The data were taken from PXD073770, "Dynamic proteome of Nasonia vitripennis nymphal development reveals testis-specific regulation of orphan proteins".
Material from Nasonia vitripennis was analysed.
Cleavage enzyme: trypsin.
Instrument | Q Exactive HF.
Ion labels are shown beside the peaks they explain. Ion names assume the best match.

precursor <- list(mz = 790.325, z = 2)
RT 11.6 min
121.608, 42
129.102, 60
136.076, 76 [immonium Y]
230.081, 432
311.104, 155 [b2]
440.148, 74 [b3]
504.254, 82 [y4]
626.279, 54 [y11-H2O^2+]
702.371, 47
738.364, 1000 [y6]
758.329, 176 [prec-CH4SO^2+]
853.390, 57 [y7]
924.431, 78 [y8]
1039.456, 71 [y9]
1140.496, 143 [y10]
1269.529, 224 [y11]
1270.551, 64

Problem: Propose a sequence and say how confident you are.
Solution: YM(ox)ETDADPHNSQR
How sure: 99%

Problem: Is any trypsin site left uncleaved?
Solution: No missed sites.